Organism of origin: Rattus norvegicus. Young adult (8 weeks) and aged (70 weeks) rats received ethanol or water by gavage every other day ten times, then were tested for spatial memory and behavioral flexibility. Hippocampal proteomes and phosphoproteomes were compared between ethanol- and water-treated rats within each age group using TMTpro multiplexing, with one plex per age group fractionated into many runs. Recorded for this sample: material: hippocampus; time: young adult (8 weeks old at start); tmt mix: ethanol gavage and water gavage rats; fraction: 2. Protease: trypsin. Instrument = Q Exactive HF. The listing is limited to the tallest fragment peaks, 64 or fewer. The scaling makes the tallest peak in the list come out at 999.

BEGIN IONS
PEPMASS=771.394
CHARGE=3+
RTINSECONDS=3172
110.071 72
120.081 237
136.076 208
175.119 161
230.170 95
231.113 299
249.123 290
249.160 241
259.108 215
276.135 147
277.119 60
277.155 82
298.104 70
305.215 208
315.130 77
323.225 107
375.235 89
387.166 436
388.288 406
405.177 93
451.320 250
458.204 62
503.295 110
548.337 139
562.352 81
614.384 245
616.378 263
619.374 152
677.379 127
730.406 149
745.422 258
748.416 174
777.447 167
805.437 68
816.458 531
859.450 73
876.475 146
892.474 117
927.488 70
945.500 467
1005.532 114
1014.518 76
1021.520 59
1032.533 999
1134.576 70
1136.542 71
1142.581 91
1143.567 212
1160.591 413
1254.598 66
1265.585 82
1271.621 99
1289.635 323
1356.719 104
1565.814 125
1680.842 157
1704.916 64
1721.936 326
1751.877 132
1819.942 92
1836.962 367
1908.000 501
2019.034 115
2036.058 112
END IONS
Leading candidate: EFQADK[TMTpro]EQSEAELQTVR 0.99
Calculated monoisotopic mass: 2311.1617 Da
Share of listed intensity explained: 72%
Bonds covered: 14 of 16
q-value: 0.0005
Taxon: Rattus norvegicus
Precursor neutral mass: 2311.160 Da
Fragment ions: 175.119 y1, 375.235 y3, 503.295 y4, 616.378 y5, 745.422 y6, 816.458 y7, 945.500 y8, 1032.533 y9, 1160.591 y10, 1289.635 y11, 1721.936 y12, 1836.962 y13, 1908.000 y14, 2036.058 y15, 277.119 b2, 405.177 b3, 927.488 y8-H2O, 1014.518 y9-H2O, 1142.581 y10-H2O, 1143.567 y10-NH3, 1271.621 y11-H2O, 1704.916 y12-NH3, 1819.942 y13-NH3, 2019.034 y15-NH3, 259.108 b2-H2O, 387.166 b3-H2O, 458.204 b4-H2O, 1005.532 b6-H2O, 1134.576 b7-H2O, 249.123 a2, 276.135 int FQ, 315.130 int QAD, 548.337 int DK[TMTpro], 562.352 int K[TMTpro]E, 619.374 int ADK[TMTpro], 677.379 int DK[TMTpro]E, 748.416 int ADK[TMTpro]E, 777.447 int K[TMTpro]EQS, 805.437 int DK[TMTpro]EQ, 120.081 imm. F, 305.215 tag ion